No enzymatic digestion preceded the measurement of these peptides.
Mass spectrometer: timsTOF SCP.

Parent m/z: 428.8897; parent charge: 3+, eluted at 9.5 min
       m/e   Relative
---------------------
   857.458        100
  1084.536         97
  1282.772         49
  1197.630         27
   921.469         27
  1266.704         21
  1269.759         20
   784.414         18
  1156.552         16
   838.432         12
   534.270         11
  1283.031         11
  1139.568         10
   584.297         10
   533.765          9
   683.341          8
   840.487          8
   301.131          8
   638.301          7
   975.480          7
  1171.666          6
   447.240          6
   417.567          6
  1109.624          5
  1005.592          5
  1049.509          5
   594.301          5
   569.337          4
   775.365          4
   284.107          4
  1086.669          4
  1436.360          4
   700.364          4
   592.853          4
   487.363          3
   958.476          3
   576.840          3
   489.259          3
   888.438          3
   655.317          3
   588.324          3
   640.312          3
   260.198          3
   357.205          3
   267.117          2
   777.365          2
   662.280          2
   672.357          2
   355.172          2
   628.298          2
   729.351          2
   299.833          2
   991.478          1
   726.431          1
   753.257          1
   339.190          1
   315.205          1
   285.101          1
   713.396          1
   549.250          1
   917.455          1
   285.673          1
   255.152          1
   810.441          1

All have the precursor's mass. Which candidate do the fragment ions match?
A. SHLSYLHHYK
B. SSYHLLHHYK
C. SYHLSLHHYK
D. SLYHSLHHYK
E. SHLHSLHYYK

D: SLYHSLHHYK.

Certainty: 0.99
Annotation: 447.240 y3 | 533.765 y8-H2O 2+ | 534.270 y8-NH3 2+ | 584.297 y4 | 683.341 b6-H2O | 784.414 y6 | 810.441 a7 | 838.432 b7 | 921.469 y7 | 975.480 b8 | 1084.536 y8 | 1197.630 y9